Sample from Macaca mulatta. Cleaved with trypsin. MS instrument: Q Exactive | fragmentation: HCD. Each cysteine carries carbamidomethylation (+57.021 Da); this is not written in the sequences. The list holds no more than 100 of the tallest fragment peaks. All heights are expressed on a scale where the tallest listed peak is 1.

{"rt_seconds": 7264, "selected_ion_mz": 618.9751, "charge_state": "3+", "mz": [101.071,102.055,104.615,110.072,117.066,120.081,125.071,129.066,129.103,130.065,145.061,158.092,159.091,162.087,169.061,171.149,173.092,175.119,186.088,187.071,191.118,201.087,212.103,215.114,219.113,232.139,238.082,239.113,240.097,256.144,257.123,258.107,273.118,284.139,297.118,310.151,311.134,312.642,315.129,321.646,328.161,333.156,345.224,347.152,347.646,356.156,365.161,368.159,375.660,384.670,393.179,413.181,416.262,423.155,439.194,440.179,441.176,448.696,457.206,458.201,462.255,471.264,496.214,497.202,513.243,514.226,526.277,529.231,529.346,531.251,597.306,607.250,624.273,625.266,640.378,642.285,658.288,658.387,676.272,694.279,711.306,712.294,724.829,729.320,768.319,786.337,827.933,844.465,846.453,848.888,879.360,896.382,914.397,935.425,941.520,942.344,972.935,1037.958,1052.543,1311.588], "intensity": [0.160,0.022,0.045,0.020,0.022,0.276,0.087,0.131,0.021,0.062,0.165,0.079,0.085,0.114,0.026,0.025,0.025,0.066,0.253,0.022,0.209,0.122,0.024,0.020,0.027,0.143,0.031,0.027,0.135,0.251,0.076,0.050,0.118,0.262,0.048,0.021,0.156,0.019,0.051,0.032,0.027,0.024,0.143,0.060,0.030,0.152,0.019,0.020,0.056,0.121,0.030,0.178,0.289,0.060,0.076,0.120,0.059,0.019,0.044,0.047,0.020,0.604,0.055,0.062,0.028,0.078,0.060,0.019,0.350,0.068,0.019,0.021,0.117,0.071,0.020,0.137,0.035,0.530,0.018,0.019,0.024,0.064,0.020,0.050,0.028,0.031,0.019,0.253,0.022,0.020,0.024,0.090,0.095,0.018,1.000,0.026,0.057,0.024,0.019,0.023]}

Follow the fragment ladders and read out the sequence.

Neutral mass 1853.903 Da (precursor m/z 618.9751, 3+).

From a start of water plus a proton (19.018), the y ions read from the C-terminal end:
y1 175.119: +156.101 = R
y2 232.139: +57.020 = G
y3 345.224: +113.085 = L/I
y4 416.262: +71.038 = A
y5 529.346: +113.084 = L/I
y6 658.387: +129.041 = E
y7 844.465: +186.078 = W
y8 941.520: +97.055 = P
Going from the last y ion to the whole peptide (MH+): 913.39 = unidentified residues

The b series is read from the N-terminus and starts from a proton (1.007):
b2 257.123: +256.116 = perhaps Q + Q
b3 328.161: +71.038 = A
b4 457.206: +129.045 = E
b5 514.226: +57.020 = G
b6 642.285: +128.059 = Q
b7 729.320: +87.035 = S
b8 786.337: +57.017 = G
b9 914.397: +128.060 = Q

These steps get as far as <256.116>AEGQSGQPWELALGR, leaving the gaps open. Each L may be isoleucine.

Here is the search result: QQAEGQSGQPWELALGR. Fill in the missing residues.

QQ weighs 256.117, for the gap of 256.116.
Peptide mass: 1853.902 Da (calculated).

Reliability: high
Matched peaks: 175.119 (y1+ +R) | 232.139 (y2+ +G) | 345.224 (y3+ +L) | 416.262 (y4+ +A) | 529.346 (y5+ +L) | 658.387 (y6+ +E) | 844.465 (y7+ +W) | 941.520 (y8+ +P) | 471.264 (y8++) | 257.123 (b2+ +QQ) | 328.161 (b3+ +A) | 457.206 (b4+ +E) | 514.226 (b5+ +G) | 642.285 (b6+ +Q) | 729.320 (b7+ +S) | 786.337 (b8+ +G) | 914.397 (b9+ +Q) | 158.092 (y1-NH3+) | 215.114 (y2-NH3+) | 640.378 (y6-H2O+) | 462.255 (y8-H2O++) | 1052.543 (y9-NH3+) | 239.113 (b2-H2O+) | 240.097 (b2-NH3+) | 310.151 (b3-H2O+) | 311.134 (b3-NH3+) | 439.194 (b4-H2O+) | 440.179 (b4-NH3+) | 496.214 (b5-H2O+) | 497.202 (b5-NH3+) | 624.273 (b6-H2O+) | 711.306 (b7-H2O+) | 712.294 (b7-NH3+) | 896.382 (b9-H2O+) | 101.071 (a1+) | 117.066 (int SG-CO) | 145.061 (int SG) | 169.061 (int EG-H2O) | 173.092 (int AE-CO) | 186.088 (int GQ) | 187.071 (int EG) | 201.087 (int AE) | 256.144 (int PW-CO) | 258.107 (int AEG) | 273.118 (int GQS) | 284.139 (int PW) | 297.118 (int EGQ-H2O) | 315.129 (int EGQ) | 413.181 (int PWE) | 597.306 (int PWELA) | 102.055 (Imm-E) | 159.091 (Imm-W)